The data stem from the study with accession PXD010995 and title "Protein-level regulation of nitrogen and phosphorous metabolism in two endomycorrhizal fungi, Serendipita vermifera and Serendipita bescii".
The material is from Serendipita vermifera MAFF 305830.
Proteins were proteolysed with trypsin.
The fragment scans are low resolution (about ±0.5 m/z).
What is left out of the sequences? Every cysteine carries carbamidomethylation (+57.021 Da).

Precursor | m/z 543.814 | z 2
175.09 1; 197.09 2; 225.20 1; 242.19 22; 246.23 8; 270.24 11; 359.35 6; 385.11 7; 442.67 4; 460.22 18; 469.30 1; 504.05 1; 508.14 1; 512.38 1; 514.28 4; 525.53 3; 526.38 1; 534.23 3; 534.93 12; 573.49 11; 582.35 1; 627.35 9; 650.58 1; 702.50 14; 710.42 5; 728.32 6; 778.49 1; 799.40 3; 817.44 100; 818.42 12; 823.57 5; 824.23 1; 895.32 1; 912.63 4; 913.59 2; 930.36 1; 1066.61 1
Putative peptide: RLDELERR (confidence 0.90)
Theoretical neutral mass: 1085.5942 Da; Matched intensity: 80%; Bonds covered: 5 of 7; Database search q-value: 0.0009; Source protein: Uncharacterized protein (M408DRAFT_333409, A0A0C2WVY8); Position in protein: 538-545; Species: Serendipita vermifera; Order not shown by the fragments: R1-L2, E6-R7
Fragment matches:
- 175.09: y1
- 242.19: a2
- 270.24: b2
- 385.11: b3
- 460.22: y3
- 514.28: b4
- 534.93: precursor-H2O 2+
- 573.49: y4
- 627.35: b5
- 702.50: y5
- 728.32: a6
- 799.40: y6-H2O
- 817.44: y6
- 818.42: y6 13C